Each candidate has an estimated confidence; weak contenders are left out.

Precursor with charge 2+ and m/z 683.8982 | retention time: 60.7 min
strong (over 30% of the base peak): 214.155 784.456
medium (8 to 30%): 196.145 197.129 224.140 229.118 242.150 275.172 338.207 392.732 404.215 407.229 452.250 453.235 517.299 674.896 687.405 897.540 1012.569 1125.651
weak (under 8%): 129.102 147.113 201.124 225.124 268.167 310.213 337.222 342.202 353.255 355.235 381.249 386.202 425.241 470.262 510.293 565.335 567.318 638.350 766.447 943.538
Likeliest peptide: QLLDLPGIIEGAK (90%)
Modified residues: none; Chemical formula: C62H107N15O19; Calculated mass: 1365.7868 Da; Species: Homo sapiens; Measured neutral mass: 1365.782 Da; Residues whose order the peaks leave open: Q1-L2, G7-I8, G11-A12
Fragment matches: y1-H2O at 129.102, y1 at 147.113, y2-NH3 at 201.124, a2 at 214.155, b2-H2O at 224.140, b2-NH3 at 225.124, internal LD at 229.118, b2 at 242.150, internal LPG at 268.167, y3 at 275.172, b3-H2O at 337.222, b3-NH3 at 338.207, internal LLD at 342.202, b3 at 355.235, internal LPGI at 381.249, y4-H2O at 386.202, y8++ at 392.732, y4 at 404.215, b4-H2O at 452.250, b4-NH3 at 453.235, b4 at 470.262, internal PGIIE at 510.293, y5 at 517.299, b5-H2O at 565.335, internal PGIIEG at 567.318, p-H2O++ at 674.896, y7 at 687.405, y8-H2O at 766.447, y8 at 784.456, y9 at 897.540, y10 at 1012.569, y11 at 1125.651

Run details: Origin (species): Homo sapiens. Spectra were acquired by HCD fragmentation.